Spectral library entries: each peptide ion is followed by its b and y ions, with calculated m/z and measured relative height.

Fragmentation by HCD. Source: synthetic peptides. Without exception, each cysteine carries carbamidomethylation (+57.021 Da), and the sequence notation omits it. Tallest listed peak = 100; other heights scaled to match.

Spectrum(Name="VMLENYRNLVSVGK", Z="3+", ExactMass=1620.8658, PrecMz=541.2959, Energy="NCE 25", peaks=[(147.113, 1, "y1"), (204.134, 4, "y2"), (231.116, 16, "b2"), (245.155, 1, "y5++"), (301.697, 1, "y6++"), (303.203, 1, "y3"), (344.200, 1, "b3"), (390.235, 3, "y4"), (436.769, 1, "y8++"), (453.729, 1, "b7++"), (473.243, 1, "b4"), (489.303, 1, "y5"), (510.750, 1, "b8++"), (518.301, 1, "y9++"), (567.292, 1, "b9++"), (575.322, 5, "y10++"), (587.286, 1, "b5"), (602.387, 1, "y6"), (616.826, 1, "b10++"), (639.844, 17, "y11++"), (660.342, 1, "b11++"), (696.386, 100, "y12++"), (716.430, 1, "y7"), (738.387, 1, "b13++"), (761.906, 31, "y13++"), (872.531, 1, "y8"), (906.450, 1, "b7"), (1020.493, 1, "b8"), (1133.577, 1, "b9"), (1149.637, 1, "y10"), (1278.680, 1, "y11"), (1319.678, 1, "b11")])

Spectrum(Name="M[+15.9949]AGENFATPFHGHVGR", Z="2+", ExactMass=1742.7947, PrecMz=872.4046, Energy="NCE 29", peaks=[(175.119, 6, "y1"), (219.080, 16, "b2"), (232.140, 15, "y2"), (276.101, 5, "b3"), (331.209, 12, "y3"), (405.144, 7, "b4"), (453.738, 3, "y8++"), (468.268, 7, "y4"), (504.262, 3, "y9++"), (519.187, 6, "b5"), (525.289, 33, "y5"), (539.781, 2, "y10++"), (613.315, 3, "y11++"), (662.348, 20, "y6"), (666.255, 9, "b6"), (670.336, 5, "y12++"), (734.858, 3, "y13++"), (737.292, 3, "b7"), (763.368, 9, "y14++"), (798.887, 5, "y15++"), (838.340, 6, "b8"), (906.469, 100, "y8"), (1007.517, 36, "y9"), (1078.554, 38, "y10"), (1225.623, 13, "y11"), (1339.665, 13, "y12"), (1512.669, 3, "b14"), (1525.729, 6, "y14")])

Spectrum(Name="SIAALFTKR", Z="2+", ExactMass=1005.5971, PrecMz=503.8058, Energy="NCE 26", peaks=[(175.119, 6, "y1"), (201.123, 40, "b2"), (272.160, 25, "b3"), (276.169, 1, "y4++"), (303.214, 2, "y2"), (332.711, 3, "y5++"), (343.198, 19, "b4"), (368.229, 11, "y6++"), (403.748, 76, "y7++"), (456.282, 5, "b5"), (460.290, 6, "y8++"), (551.330, 38, "y4"), (603.350, 1, "b6"), (664.414, 32, "y5"), (735.451, 32, "y6"), (806.488, 100, "y7"), (832.493, 1, "b8")])

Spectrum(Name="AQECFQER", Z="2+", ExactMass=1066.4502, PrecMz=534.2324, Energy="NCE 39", peaks=[(175.119, 51, "y1"), (200.103, 50, "b2"), (290.148, 1, "y4++"), (304.162, 21, "y2"), (329.146, 6, "b3"), (370.163, 2, "y5++"), (432.220, 28, "y3"), (579.289, 45, "y4"), (739.319, 62, "y5"), (868.362, 100, "y6"), (996.420, 1, "y7")])

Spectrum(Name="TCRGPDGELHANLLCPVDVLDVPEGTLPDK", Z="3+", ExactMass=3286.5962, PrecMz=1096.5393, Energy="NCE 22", peaks=[(147.113, 10, "y1"), (359.193, 39, "y3"), (472.277, 5, "y4"), (562.251, 8, "b10++"), (597.770, 9, "b11++"), (630.346, 9, "y6"), (654.791, 25, "b12++"), (687.288, 34, "b6"), (711.333, 43, "b13++"), (767.875, 74, "b14++"), (797.422, 10, "y15++"), (847.891, 100, "b15++"), (856.441, 64, "y8"), (877.438, 22, "y16++"), (945.951, 17, "b17++"), (955.509, 19, "y9"), (1003.465, 33, "b18++"), (1052.999, 27, "b19++"), (1070.536, 27, "y10"), (1109.541, 13, "b20++"), (1167.054, 26, "b21++"), (1183.620, 24, "y11"), (1216.589, 35, "b22++"), (1282.689, 15, "y12"), (1301.165, 14, "y24++"), (1397.716, 18, "y13"), (1408.671, 6, "b26++"), (1465.213, 15, "b27++"), (1534.743, 12, "b14"), (1593.837, 34, "y15"), (1753.868, 14, "y16")])

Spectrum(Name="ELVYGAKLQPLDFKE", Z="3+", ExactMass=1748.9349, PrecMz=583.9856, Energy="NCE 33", peaks=[(148.060, 7, "y1"), (243.134, 100, "b2"), (276.155, 36, "y2"), (326.171, 31, "y5++"), (342.202, 14, "b3"), (374.697, 17, "y6++"), (423.224, 55, "y3"), (538.251, 24, "y4"), (559.316, 9, "y9++"), (594.835, 7, "y10++"), (623.346, 44, "y11++"), (651.335, 8, "y5"), (704.877, 66, "y12++"), (748.388, 80, "y6"), (754.411, 21, "y13++"), (810.953, 1, "y14++"), (874.503, 2, "b8"), (876.446, 6, "y7"), (989.530, 13, "y8"), (1002.562, 1, "b9"), (1099.615, 2, "b10"), (1117.625, 5, "y9"), (1188.662, 1, "y10"), (1245.684, 5, "y11")])

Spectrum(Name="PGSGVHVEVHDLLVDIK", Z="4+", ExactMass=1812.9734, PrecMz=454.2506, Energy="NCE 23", peaks=[(147.113, 11, "y1"), (155.081, 1, "b2"), (237.650, 1, "y4++"), (260.197, 70, "y2"), (268.135, 9, "b6++"), (294.192, 1, "y5++"), (299.135, 1, "b4"), (317.669, 2, "b7++"), (333.838, 8, "b10+++"), (350.734, 1, "y6++"), (372.181, 27, "b11+++"), (375.224, 2, "y3"), (382.190, 3, "b8++"), (398.203, 3, "b5"), (409.875, 29, "b12+++"), (431.725, 2, "b9++"), (447.570, 20, "b13+++"), (472.933, 1, "y12+++"), (474.292, 8, "y4"), (476.777, 1, "y8++"), (480.593, 3, "b14+++"), (500.254, 4, "b10++"), (518.935, 100, "b15+++"), (526.311, 2, "y9++"), (535.262, 2, "b6"), (553.974, 3, "y15+++"), (557.767, 21, "b11++"), (572.981, 15, "y16+++"), (587.376, 14, "y5"), (590.832, 3, "y10++"), (614.309, 21, "b12++"), (634.331, 1, "b7"), (640.366, 6, "y11++"), (670.852, 10, "b13++"), (700.460, 6, "y6"), (708.896, 1, "y12++"), (720.386, 2, "b14++"), (763.373, 1, "b8"), (777.899, 6, "b15++"), (815.487, 5, "y7"), (862.442, 2, "b9")])

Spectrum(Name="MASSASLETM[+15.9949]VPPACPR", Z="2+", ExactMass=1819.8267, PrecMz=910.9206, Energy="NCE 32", peaks=[(175.119, 4, "y1"), (272.172, 5, "y2"), (290.117, 3, "b3"), (432.202, 14, "y3"), (600.292, 5, "y5"), (697.345, 100, "y6"), (796.413, 17, "y7"), (943.449, 4, "y8"), (1044.496, 14, "y9"), (1173.539, 15, "y10"), (1373.655, 9, "y12")])

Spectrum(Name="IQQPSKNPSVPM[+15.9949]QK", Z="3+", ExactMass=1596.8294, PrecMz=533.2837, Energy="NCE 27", peaks=[(147.113, 1, "y1"), (242.150, 61, "b2"), (260.133, 7, "y4++"), (275.171, 2, "y2"), (309.668, 1, "y5++"), (341.698, 1, "b6++"), (353.184, 3, "y6++"), (370.208, 20, "b3"), (398.719, 2, "b7++"), (401.710, 20, "y7++"), (422.207, 2, "y3"), (458.731, 2, "y8++"), (490.762, 5, "b9++"), (519.260, 71, "y4"), (522.779, 6, "y9++"), (540.296, 2, "b10++"), (566.295, 4, "y10++"), (614.821, 100, "y11++"), (618.328, 12, "y5"), (662.340, 4, "b12++"), (678.851, 27, "y12++"), (682.388, 3, "b6"), (705.360, 7, "y6"), (726.369, 2, "b13++"), (742.880, 6, "y13++"), (796.431, 7, "b7"), (802.413, 22, "y7"), (916.456, 6, "y8"), (980.516, 2, "b9"), (1044.551, 1, "y9"), (1079.584, 2, "b10"), (1131.583, 1, "y10")])

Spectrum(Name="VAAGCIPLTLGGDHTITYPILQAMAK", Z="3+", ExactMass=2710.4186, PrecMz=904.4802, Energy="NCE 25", peaks=[(147.113, 2, "y1"), (171.113, 14, "b2"), (242.150, 6, "b3"), (299.171, 5, "b4"), (420.228, 1, "y4"), (459.202, 9, "b5"), (548.286, 1, "y5"), (572.286, 18, "b6"), (661.370, 2, "y6"), (732.369, 2, "b15++"), (782.423, 2, "b8"), (829.932, 2, "y15++"), (839.435, 1, "b17++"), (858.443, 5, "y16++"), (871.507, 7, "y8"), (883.471, 3, "b9"), (914.985, 2, "y17++"), (920.967, 2, "b18++"), (965.509, 5, "y18++"), (1022.051, 3, "y19++"), (1070.577, 100, "y20++"), (1127.119, 12, "y21++"), (1135.618, 5, "y10"), (1207.135, 7, "y22++"), (1235.645, 17, "y23++"), (1248.702, 2, "y11"), (1271.164, 12, "y24++")])